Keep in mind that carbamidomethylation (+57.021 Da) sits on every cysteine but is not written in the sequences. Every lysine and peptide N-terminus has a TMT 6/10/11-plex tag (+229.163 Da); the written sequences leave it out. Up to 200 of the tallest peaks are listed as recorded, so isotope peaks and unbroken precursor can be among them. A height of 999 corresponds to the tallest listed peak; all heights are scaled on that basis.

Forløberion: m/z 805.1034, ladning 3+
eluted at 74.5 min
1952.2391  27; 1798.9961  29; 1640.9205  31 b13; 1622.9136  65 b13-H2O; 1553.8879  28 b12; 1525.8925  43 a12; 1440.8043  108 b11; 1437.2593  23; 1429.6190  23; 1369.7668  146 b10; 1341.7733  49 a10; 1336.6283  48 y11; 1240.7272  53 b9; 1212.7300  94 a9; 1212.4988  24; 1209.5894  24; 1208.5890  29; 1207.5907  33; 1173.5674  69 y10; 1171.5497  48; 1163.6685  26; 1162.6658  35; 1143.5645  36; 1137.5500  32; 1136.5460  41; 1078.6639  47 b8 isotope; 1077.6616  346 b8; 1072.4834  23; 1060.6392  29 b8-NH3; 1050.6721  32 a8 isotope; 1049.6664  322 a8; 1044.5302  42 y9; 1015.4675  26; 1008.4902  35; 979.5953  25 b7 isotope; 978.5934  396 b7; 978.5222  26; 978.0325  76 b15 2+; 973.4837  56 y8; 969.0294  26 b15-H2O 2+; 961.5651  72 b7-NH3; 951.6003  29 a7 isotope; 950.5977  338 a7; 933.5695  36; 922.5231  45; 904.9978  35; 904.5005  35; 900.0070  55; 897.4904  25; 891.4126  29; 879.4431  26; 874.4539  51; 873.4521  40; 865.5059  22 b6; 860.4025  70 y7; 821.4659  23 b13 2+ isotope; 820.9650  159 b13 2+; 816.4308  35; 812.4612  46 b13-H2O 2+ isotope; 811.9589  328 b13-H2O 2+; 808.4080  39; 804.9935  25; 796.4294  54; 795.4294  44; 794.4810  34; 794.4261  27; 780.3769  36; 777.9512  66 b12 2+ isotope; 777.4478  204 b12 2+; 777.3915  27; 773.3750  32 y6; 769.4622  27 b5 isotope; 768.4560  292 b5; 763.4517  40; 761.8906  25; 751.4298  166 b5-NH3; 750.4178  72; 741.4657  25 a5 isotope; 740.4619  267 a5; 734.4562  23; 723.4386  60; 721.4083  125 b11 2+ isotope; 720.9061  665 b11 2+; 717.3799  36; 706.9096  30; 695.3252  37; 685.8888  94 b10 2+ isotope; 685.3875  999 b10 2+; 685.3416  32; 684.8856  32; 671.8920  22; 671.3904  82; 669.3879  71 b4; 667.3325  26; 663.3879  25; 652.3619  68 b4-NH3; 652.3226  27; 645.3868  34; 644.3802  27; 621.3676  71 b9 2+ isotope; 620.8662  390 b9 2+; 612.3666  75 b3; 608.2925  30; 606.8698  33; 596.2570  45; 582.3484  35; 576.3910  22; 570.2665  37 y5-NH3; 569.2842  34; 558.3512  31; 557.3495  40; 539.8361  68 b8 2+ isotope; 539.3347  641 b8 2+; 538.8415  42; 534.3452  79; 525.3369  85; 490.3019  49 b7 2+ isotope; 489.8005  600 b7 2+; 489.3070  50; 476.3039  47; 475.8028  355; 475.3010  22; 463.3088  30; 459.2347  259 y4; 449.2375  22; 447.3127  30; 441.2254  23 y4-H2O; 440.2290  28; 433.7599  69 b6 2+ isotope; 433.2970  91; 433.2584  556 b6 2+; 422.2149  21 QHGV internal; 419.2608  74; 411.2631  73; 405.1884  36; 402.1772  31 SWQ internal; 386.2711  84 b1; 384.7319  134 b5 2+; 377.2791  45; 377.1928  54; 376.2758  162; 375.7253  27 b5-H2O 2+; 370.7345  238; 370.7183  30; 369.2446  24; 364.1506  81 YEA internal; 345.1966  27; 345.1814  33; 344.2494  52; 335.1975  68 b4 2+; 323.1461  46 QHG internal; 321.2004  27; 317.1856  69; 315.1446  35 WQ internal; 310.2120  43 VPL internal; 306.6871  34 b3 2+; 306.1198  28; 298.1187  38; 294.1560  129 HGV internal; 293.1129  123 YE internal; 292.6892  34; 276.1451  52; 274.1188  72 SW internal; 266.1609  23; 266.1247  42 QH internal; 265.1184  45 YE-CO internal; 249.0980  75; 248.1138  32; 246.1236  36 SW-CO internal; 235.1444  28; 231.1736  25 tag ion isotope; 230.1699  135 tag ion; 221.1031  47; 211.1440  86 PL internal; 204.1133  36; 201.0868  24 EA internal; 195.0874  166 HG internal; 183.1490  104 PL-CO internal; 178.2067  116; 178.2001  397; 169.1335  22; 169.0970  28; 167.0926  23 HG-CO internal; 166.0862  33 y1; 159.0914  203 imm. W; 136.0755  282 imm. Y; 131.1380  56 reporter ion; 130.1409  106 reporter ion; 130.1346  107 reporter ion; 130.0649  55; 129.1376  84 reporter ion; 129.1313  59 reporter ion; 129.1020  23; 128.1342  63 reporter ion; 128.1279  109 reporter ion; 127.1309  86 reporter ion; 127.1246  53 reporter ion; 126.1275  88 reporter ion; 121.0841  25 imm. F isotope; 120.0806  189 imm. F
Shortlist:
1) RPEGVPLVYEALSWQHGVF	very strong, 99%
Mods: only the fixed ones
Elemental formula: C111[13C]4H170N27[15N]O29
Error: +3.8 ppm
Intensity explained: 71%
Cleavages seen: 14 of 18
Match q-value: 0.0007
Protein match: Phosphoenolpyruvate carboxykinase, cytosolic [GTP] (Pck1, Q9Z2V4)
Cleavage: one end was not made by the enzyme

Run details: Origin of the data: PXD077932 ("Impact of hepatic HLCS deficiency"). Sample organism: Mus musculus. Sample conditions: run type: fraction series; material: liver; genotype: Hlcs floxed; time: 24 h fasted; tmt mix: eGFP-injected control and iCre-injected Hlcs liver knockout; fraction: 9. Digestion of the proteins employed trypsin. The instrument in this experiment was Orbitrap Fusion Lumos; ions were fragmented by HCD.